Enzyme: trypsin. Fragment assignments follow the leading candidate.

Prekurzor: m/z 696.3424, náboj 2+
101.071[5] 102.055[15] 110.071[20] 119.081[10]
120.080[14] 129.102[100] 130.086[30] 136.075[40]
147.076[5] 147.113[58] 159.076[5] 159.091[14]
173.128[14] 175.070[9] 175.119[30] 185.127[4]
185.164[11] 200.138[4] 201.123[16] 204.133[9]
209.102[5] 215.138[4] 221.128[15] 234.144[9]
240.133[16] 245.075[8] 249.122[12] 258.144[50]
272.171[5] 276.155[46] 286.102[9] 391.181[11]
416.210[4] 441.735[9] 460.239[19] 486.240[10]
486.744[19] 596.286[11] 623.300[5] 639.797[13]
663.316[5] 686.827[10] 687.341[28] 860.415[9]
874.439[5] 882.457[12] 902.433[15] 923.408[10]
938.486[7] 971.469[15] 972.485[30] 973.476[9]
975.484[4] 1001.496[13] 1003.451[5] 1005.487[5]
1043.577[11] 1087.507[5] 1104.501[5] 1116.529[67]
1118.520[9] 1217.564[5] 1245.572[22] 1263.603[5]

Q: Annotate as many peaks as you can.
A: y1 +K 147.113, y2 +E 276.155, y3 +D 391.181, y8 1005.487, y9^2+ +W 596.286, y10^2+ +S 639.797, b2 +LS 201.123, b7 902.433, b8 +V 1001.496, b9 +D 1116.529, b10 +E 1245.572, y1-H2O 129.102, y1-NH3 130.086, y2-H2O 258.144, a2 173.128, a7 874.439, precursor-H2O^2+ 687.341, int(DE) 245.075, imm(E) 102.055, imm(W) 159.091

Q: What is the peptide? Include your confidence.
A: LSWTREEVDEK [almost certain]

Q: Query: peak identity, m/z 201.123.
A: The ion at m/z 201.123 is b2, corresponding to the first 2 residues (LS), charge 1+.

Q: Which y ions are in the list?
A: y1, y2, y3, y8, y9 and y10.

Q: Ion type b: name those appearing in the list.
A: b2, b7, b8, b9 and b10.